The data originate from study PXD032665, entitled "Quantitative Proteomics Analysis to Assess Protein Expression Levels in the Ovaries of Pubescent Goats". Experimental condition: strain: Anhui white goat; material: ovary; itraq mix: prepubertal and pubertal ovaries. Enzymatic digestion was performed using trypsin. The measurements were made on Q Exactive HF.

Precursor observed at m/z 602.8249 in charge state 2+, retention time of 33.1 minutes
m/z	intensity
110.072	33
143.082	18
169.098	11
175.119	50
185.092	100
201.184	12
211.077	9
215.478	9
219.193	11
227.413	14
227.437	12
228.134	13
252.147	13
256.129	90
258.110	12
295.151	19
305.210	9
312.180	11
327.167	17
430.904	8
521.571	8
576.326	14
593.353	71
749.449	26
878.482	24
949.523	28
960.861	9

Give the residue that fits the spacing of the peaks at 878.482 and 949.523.
Delta = 71.041; match: alanine (A) (residue mass 71.037).

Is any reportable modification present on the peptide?
Yes, the peptide bears acetylation on the N-terminus.

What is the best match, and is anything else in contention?
[+42.0106]-AAAAEGVPAIHR (confidence 99%)

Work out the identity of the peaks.
175.119 [y1+ +R], 312.180 [y2+ +H], 593.353 [y5+ +PAI], 749.449 [y7+ +GV], 878.482 [y8+ +E], 949.523 [y9+ +A], 185.092 [b2+ +[+42.0106]-AA], 256.129 [b3+ +A], 327.167 [b4+ +A], 295.151 [y2-NH3+], 576.326 [y5-NH3+], 228.134 [a3+], 143.082 [int(AA)], 169.098 [int(PA)], 258.110 [int(AEG)], 110.072 [immonium H]

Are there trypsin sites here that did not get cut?
No.

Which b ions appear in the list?
b2, b3 and b4.

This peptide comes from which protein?
Biogenesis of lysosome-related organelles complex 1 subunit 2 (A0A8C2RX89), residues 16 to 27; number of other genes with the same peptide: 1.